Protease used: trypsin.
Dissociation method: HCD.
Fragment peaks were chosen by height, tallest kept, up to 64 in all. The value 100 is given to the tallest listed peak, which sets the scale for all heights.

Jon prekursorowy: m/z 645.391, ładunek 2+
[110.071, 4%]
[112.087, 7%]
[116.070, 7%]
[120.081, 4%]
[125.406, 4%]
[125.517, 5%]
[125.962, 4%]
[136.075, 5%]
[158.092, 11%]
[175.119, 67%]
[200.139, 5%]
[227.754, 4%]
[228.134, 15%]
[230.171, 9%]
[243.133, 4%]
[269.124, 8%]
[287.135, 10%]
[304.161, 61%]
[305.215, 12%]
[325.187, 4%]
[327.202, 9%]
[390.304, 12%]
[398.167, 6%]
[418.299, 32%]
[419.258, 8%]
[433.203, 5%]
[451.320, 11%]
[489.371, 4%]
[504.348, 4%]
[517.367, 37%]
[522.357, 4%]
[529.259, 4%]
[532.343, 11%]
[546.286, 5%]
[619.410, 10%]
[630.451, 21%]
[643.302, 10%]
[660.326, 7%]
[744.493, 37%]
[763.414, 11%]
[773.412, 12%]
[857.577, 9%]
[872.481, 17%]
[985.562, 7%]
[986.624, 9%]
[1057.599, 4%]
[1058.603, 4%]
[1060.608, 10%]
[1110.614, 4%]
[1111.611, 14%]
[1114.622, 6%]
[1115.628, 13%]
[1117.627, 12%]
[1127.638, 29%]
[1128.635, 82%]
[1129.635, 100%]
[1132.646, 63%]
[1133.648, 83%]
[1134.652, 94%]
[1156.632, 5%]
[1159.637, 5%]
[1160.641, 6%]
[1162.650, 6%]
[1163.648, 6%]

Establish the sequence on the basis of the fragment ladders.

Precursor m/z 645.391 at 2+ works out to 1288.767 Da neutral mass.

y ions in order from the C-terminus, measured from water plus a proton (19.018):
y1 175.119: +156.101 = R
y2 304.161: +129.042 = E
y3 433.203: +129.042 = E
y4 546.286: +113.083 = L/I
y5 660.326: +114.040 = N
y6 773.412: +113.086 = L/I
y7 872.481: +99.069 = V
The gap from the last y ion to the whole peptide (MH+) is 417.29, which corresponds to L/I with the terminal +304.21

The b ions, taken from the N-terminus, build up from a proton (1.007):
b1 418.299: +417.292 = L/I with the terminal +304.21
b2 517.367: +99.068 = V
b3 630.451: +113.084 = L/I
b4 744.493: +114.042 = N
b5 857.577: +113.084 = L/I
b6 986.624: +129.047 = E
What is left from the last b ion to MH+ less water: 285.14 = a gap (could be E + R, or V + W, in either order)

The matching peptide is (tmtpro)-LVINLEER; 1288.768 Da is its calculated mass. The masses do not tell L from I, so that choice is not read from the ladders.

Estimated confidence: very strong, 99%
Ion assignments:
mz,ion
175.119,y1
304.161,y2
433.203,y3
546.286,y4
660.326,y5
773.412,y6
872.481,y7
418.299,b1
517.367,b2
630.451,b3
744.493,b4
857.577,b5
986.624,b6
158.092,y1-NH3
287.135,y2-NH3
529.259,y4-NH3
643.302,y5-NH3
390.304,a1
489.371,a2
327.202,internal VIN
112.087,Imm-R-NH3
305.215,whole tag